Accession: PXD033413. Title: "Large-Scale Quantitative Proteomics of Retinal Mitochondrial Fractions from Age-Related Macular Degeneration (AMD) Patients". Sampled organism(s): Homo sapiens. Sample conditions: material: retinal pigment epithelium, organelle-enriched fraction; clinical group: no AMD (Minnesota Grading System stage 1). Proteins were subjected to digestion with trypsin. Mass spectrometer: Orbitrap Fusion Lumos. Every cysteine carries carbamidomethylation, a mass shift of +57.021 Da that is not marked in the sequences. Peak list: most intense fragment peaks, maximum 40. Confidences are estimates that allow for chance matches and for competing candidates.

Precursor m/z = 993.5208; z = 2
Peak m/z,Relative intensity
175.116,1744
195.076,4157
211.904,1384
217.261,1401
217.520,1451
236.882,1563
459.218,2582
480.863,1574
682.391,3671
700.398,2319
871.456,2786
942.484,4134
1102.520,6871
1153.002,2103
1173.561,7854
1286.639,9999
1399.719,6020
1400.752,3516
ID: SKQDKILACAPLYHWR
Reliability: very high, 99%
Runners-up: -
PTMs: only the fixed ones | Molecular formula: C90H140N26O23S | Calculated monoisotopic mass: 1985.0305 Da | Error: -1.8 ppm | Share of listed intensity explained: 74% | Cleavages seen: 8 of 15 | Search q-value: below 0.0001 | Observed mass: 1985.027 Da | Residues whose order the peaks leave open: S1-D4, P11-W15
Peak annotations:
- 175.116: y1+
- 459.218: b4+
- 682.391: b6-H2O+
- 700.398: b6+
- 871.456: y6+
- 942.484: y7+
- 1102.520: y8+
- 1173.561: y9+
- 1286.639: y10+
- 1399.719: y11+